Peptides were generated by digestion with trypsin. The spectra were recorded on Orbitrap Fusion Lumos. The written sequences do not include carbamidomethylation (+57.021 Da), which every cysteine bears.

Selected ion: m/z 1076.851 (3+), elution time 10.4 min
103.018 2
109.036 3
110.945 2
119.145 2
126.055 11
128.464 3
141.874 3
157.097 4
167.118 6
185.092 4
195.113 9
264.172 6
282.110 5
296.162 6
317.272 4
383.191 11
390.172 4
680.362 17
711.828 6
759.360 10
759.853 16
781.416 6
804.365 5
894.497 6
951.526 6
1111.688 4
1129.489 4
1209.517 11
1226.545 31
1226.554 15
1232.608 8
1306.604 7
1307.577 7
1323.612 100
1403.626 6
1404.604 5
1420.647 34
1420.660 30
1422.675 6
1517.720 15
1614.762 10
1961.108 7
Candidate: SPPTPTVTLGPDCPPPPPPPPPNNNNNNNSK, 90%
Formula: C139H214N40O47S
Calculated mass: 3227.5306 Da
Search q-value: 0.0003
Explained peaks:
157.097 a(2)+
167.118 internal PP-CO
185.092 b(2)+
195.113 internal PP
296.162 internal PPT
383.191 b(4)+
680.362 b(7)+
759.360 y(14)++
781.416 b(8)+
804.365 y(7)+
894.497 b(9)+
951.526 b(10)+
1129.489 y(10)+
1209.517 y(11)-NH3+
1226.554 y(11)+
1323.612 b(13)+
1403.626 y(13)-NH3+
1420.660 b(14)+
1517.720 b(15)+
1614.762 b(16)+